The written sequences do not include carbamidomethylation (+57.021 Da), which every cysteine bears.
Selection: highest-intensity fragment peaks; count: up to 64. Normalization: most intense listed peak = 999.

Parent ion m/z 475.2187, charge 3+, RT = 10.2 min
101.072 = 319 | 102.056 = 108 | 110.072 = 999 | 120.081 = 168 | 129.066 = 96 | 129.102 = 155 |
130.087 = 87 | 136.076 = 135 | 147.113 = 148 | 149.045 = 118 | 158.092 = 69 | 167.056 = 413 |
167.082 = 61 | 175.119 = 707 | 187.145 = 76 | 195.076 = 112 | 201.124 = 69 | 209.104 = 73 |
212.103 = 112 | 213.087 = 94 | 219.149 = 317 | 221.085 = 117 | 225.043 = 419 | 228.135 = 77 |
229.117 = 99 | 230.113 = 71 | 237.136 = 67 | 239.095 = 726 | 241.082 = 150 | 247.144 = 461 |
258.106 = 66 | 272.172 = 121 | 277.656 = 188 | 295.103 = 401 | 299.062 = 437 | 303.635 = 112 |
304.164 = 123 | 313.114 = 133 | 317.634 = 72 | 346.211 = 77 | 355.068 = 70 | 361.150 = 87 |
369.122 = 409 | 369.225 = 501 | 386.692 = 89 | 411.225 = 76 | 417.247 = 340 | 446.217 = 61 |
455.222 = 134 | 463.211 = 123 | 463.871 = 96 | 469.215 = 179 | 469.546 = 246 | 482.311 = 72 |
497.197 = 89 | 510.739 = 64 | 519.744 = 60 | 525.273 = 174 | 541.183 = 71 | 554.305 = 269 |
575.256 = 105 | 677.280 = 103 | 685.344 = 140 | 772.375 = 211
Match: QEQEHSMHIER - 99%
Modifications: none
Formula: C57H90N20O21S
Calculated monoisotopic mass: 1422.6310 Da
Mass error: +2.3 ppm
Intensity explained: 41%
Cleavages seen: 9 of 10
Neutral mass: 1422.634 Da
Order not fixed by the main ion series: Q1-E2
Identified fragments: {"101.072": "a1", "102.056": "immonium E", "110.072": "immonium H", "158.092": "y1-17", "175.119": "y1", "230.113": "a2", "241.082": "b2-17", "258.106": "b2", "277.656": "y4(2+)", "304.164": "y2", "317.634": "b5-18(2+)", "361.150": "b6-18(2+)", "386.692": "y6(2+)", "417.247": "y3", "446.217": "y7-18(2+)", "455.222": "y7(2+)", "469.215": "p-18(3+)", "469.546": "p-17(3+)", "497.197": "b4-18", "510.739": "y8-18(2+)", "519.744": "y8(2+)", "554.305": "y4", "575.256": "y9-17(2+)", "685.344": "y5", "772.375": "y6"}

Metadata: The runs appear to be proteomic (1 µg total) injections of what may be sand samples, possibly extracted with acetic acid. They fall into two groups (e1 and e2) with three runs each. The digestion used trypsin. Fragmentation = HCD.